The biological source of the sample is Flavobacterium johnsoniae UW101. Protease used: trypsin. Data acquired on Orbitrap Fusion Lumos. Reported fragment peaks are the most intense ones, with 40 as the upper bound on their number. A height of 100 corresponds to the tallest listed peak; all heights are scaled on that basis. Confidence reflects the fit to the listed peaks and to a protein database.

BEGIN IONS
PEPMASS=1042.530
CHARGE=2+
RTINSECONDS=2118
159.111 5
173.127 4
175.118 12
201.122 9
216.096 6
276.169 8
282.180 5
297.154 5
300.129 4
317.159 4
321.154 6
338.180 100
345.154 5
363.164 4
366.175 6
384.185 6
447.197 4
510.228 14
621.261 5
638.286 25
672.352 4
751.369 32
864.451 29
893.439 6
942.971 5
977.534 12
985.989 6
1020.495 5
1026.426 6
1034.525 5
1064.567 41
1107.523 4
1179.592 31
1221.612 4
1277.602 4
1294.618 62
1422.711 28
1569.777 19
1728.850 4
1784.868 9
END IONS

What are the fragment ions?
175.12 is y1, 338.18 is y2, 510.23 is y4, 638.29 is y5, 751.37 is y6, 864.45 is y7, 977.53 is y8, 1064.57 is y9, 1179.59 is y10, 1294.62 is y11, 1422.71 is y12, 1569.78 is y13, 1784.87 is y16, 985.99 is y18++, 201.12 is b2, 1020.50 is b10, 1107.52 is b11, 321.15 is y2-NH3, 621.26 is y5-NH3, 1277.60 is y11-NH3, 282.18 is b3-H2O, 173.13 is a2, 216.10 is int GGT, 276.17 is int FK, 363.16 is int GGTF

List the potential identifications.
#1 LSVGGTFKDDSIIIQGDYR | 99%

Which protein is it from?
Translation initiation factor 1 (eIF-1/SUI1) (Fjoh_2838, A5FG13), residues 73 to 91.

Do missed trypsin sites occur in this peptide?
Cleavage did not occur after K8; the total is 1.